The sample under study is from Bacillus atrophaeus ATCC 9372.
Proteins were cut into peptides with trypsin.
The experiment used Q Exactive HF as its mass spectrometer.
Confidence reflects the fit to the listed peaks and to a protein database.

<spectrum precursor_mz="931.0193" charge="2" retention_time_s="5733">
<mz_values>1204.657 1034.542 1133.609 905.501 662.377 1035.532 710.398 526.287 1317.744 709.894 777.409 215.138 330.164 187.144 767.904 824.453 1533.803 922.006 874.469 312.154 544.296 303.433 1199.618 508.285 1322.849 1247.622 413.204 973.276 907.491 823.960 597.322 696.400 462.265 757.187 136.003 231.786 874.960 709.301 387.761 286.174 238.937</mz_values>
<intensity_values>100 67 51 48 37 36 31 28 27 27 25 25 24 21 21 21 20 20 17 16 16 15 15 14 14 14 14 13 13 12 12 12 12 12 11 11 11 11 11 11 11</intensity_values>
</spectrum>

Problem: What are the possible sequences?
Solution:
#1 ITIDTLAVEKDSISLSR - 0.99

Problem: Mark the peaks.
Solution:
187.144: a2
215.138: b2
286.174: int. TLA
312.154: int. TID-H2O
330.164: int. TID
462.265: y4
526.287: b5-H2O
544.296: b5
662.377: y6
709.894: y13^2
710.398: b7-H2O
777.409: y7
874.469: y16^2
905.501: y8
922.006: parent-H2O^2
1034.542: y9
1133.609: y10
1204.657: y11
1317.744: y12
1533.803: y14

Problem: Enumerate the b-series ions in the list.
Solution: b2 and b5.

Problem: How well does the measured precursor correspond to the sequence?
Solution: The deviation from the calculated m/z of 931.0175 is +2.0 ppm.

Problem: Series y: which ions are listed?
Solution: y4, y6, y7, y8, y9, y10, y11, y12, y13, y14 and y16.

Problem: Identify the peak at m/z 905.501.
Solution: m/z 905.501 is y8: the last 8 residues (KDSISLSR), charge 1+.